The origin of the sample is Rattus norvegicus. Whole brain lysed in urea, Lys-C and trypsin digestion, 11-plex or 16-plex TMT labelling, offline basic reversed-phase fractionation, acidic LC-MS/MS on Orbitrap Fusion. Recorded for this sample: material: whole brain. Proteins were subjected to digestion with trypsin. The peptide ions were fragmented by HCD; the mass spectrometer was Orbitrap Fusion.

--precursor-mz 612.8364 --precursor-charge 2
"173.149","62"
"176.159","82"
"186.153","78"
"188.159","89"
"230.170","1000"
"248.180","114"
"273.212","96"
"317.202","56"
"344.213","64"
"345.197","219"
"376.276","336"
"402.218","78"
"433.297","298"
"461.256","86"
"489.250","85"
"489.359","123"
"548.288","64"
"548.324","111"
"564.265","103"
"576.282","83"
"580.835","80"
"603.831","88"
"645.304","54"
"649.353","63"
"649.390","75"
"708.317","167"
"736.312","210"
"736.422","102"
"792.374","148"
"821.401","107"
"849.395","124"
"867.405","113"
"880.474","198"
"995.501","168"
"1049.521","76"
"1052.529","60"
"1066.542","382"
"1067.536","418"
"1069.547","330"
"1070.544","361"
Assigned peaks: 376.276 = y1 | 489.359 = y2 | 649.390 = y3 | 736.422 = y4 | 880.474 = y6 | 345.197 = b1 | 402.218 = b2 | 489.250 = b3 | 576.282 = b4 | 736.312 = b5 | 849.395 = b6 | 317.202 = a1 | 461.256 = a3 | 548.288 = a4 | 708.317 = a5 | 821.401 = a6 | 603.831 = p-H2O²⁺ | 230.170 = whole tag
Peptide candidates: {"[+229.1629]-DGSSC[+57.0215]LK[+229.1629]": "99%"}
Modified residues: a TMT 6/10/11-plex tag on the N-terminus, carbamidomethylation on C5 and a TMT 6/10/11-plex tag on K7
Chemical formula: C45[13C]8H91N11[15N]2O17S
Cleavages seen: 6 of 6
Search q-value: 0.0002
Measured neutral mass: 1223.658 Da
Order not fixed by the main ion series: none